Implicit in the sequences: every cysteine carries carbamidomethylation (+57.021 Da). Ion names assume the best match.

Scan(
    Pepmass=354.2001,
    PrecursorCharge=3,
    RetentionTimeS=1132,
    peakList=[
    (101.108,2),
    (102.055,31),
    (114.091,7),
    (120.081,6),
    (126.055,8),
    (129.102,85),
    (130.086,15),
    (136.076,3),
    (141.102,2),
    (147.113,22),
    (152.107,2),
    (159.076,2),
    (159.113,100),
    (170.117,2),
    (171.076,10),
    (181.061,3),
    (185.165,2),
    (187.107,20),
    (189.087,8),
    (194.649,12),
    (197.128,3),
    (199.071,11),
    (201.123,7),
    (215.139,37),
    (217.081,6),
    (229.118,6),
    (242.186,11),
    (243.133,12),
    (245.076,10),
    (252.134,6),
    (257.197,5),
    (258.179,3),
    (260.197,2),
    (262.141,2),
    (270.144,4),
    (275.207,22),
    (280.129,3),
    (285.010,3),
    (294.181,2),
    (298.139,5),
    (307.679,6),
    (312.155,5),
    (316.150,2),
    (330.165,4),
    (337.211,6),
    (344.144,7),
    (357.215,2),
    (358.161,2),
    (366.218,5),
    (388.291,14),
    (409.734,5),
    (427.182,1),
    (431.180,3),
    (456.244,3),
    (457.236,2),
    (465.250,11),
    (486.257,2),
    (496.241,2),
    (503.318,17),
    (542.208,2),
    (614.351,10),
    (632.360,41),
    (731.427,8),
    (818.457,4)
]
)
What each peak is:
147.113	y1
275.207	y2
388.291	y3
194.649	y3++
503.318	y4
632.360	y5
731.427	y6
366.218	y6++
818.457	y7
409.734	y7++
243.133	b2
330.165	b3
129.102	y1-H2O
130.086	y1-NH3
257.197	y2-H2O
258.179	y2-NH3
614.351	y5-H2O
307.679	y5-H2O++
357.215	y6-H2O++
465.250	y8-H2O++
312.155	b3-H2O
215.139	a2
298.139	int. ESV-H2O
316.150	int. ESV
344.144	int. VED
358.161	int. EDL
486.257	int. EDLK
101.108	immonium K
102.055	immonium E
Best match: LESVEDLKK
Match probability: 99%
Formula: C46H81N11O17
Explained intensity: 60%
Bonds covered: 7 of 8
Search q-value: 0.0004
Observed mass: 1059.578 Da
Order taken from the database: L1-E2

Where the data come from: Protein cleavage by trypsin. Acquired on Q Exactive HF with HCD.